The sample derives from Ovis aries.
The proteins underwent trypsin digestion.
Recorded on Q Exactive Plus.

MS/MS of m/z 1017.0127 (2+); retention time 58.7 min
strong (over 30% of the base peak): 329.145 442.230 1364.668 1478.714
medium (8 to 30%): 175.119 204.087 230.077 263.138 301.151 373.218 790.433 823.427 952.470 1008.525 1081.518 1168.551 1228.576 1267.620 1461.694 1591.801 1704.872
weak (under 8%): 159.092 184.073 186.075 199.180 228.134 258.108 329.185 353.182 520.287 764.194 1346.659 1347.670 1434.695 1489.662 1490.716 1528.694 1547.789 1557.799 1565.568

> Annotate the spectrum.
- 175.12: y1 +R
- 373.22: y3 +PT
- 520.29: y4 +F
- 823.43: y7 +TTT
- 952.47: y8 +E
- 1081.52: y9 +E
- 1168.55: y10 +S
- 1267.62: y11 +V
- 1364.67: y12 +P
- 1478.71: y13 +N
- 1591.80: y14 +I
- 1704.87: y15 +L
- 230.08: b2 +ND
- 329.15: b3 +V
- 442.23: b4 +L
- 1346.66: y12-H2O
- 1461.69: y13-NH3
- 301.15: a3
- 228.13: internal IN
- 1347.67: y12-H2O 13C

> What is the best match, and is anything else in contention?
NDVLINPVSEETTTFPTR
Estimated probability: 99%

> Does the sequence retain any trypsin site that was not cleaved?
No site was missed.